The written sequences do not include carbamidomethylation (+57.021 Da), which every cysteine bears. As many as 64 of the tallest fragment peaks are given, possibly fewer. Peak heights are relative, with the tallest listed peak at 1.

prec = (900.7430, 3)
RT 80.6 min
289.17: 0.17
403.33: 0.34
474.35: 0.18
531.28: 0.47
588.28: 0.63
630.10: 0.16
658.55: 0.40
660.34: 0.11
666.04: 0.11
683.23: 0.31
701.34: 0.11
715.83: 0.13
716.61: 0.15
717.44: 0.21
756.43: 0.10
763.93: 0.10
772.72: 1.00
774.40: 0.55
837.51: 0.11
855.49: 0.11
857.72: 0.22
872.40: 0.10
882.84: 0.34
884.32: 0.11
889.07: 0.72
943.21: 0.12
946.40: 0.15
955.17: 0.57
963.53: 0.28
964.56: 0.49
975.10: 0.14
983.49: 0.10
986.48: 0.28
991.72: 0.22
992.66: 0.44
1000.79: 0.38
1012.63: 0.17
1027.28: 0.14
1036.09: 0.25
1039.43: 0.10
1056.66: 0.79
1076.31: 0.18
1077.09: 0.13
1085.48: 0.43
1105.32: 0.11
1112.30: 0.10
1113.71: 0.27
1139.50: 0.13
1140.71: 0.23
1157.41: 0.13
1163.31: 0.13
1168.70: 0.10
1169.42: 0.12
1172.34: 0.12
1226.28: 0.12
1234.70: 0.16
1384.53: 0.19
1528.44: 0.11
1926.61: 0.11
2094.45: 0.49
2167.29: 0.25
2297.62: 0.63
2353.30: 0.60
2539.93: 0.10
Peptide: GWNTGNAGGGN(deam)GLDLGSGGAGGVGGAGGAGNGR (0.35)
Measured neutral mass: 2699.207 Da
Fragment matches: 403.33 is y4, 474.35 is y5, 531.28 is y6, 588.28 is y7, 630.10 is y17(2+), 658.55 is y18(2+), 683.23 is b7-H2O, 701.34 is b7, 756.43 is b17-H2O(2+) or y10-NH3, 772.72 is y20(2+), 855.49 is y11-NH3 or b10-NH3, 857.72 is y22(2+) or b20(2+), 872.40 is y11 or b10, 943.21 is y24(2+), 964.56 is b23(2+), 986.48 is y13, 992.66 is b24(2+), 1000.79 is y26(2+), 1012.63 is b25-H2O(2+), 1036.09 is y27(2+), 1039.43 is y14-H2O, 1056.66 is b26(2+), 1085.48 is b27(2+), 1139.50 is b13-H2O, 1140.71 is b29-H2O(2+), 1157.41 is b13, 1172.34 is y30(2+), 1226.28 is b31-H2O(2+)

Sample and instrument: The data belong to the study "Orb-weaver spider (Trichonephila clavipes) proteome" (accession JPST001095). Organism: Trichonephila clavipes. Dragline silk proteins analysed by LC-MS/MS on an LTQ Orbitrap. Experimental condition: material: dragline silk. The proteins underwent trypsin digestion. MS used: LTQ Orbitrap. Fragments were measured at unit resolution, so match them within 0.5 m/z.